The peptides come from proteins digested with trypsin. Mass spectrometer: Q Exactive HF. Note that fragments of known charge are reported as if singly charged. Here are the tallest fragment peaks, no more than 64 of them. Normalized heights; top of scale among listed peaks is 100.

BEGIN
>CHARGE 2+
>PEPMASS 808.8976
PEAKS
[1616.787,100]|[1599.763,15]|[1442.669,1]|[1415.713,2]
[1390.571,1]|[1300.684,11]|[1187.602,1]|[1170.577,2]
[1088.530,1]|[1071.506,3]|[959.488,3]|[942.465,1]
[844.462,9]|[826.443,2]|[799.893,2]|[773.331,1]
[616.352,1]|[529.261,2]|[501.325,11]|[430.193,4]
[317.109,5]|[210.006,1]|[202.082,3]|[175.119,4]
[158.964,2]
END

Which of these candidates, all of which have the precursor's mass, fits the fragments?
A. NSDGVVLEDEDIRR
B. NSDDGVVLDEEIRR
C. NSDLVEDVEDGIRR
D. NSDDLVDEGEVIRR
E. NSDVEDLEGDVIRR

Best fit: C

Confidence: secure
Peak identities: 175.119 [y1]; 501.325 [y4]; 616.352 [y5]; 844.462 [y7]; 959.488 [y8]; 1088.530 [y9]; 1187.602 [y10]; 1300.684 [y11]; 1415.713 [y12]; 202.082 [b2]; 317.109 [b3]; 430.193 [b4]; 529.261 [b5]; 773.331 [b7]; 1442.669 [b13]; 942.465 [y8-NH3]; 1071.506 [y9-NH3]; 1170.577 [y10-NH3]; 799.893 [prec-H2O++]; 1616.787 [prec]